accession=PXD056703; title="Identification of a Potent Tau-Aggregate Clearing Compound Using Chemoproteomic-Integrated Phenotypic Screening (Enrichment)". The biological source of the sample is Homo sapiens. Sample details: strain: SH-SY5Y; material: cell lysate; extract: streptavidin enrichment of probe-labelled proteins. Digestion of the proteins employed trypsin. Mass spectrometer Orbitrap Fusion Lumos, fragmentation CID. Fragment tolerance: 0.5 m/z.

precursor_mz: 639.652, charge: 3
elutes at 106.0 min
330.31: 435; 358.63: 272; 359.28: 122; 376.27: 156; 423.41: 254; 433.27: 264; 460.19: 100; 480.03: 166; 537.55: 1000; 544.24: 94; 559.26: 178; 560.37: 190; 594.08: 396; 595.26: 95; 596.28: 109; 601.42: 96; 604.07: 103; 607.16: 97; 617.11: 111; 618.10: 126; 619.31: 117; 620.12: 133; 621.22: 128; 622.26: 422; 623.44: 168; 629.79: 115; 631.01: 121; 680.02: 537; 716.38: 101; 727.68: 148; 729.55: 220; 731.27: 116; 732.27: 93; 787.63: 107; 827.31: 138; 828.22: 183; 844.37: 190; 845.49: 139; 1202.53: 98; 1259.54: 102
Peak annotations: 376.27: y1, 433.27: y2, 330.31: y4^2, 716.38: y5, 845.49: y6, 423.41: y6^2, 537.55: y8^2, 594.08: y9^2, 680.02: y11^2, 729.55: y12^2, 460.19: b4, 559.26: b5, 731.27: b7, 844.37: b8, 601.42: b11^2, 629.79: b12^2, 359.28: y1-NH3, 544.24: y3-H2O, 480.03: y7^2 or b9^2
Likeliest peptide: MDVNVGDIDIEGPEGK[TMT6plex]
Estimated probability: 99%
Other candidates: none found
Chemical formula: C78[13C]4H134N19[15N]O30S | Cleavages seen: 9 of 15 | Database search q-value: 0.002 | Precursor neutral mass: 1915.934 Da | Residues the ladder does not order: M1-N4, G6-D7, D9-I10, P13-E14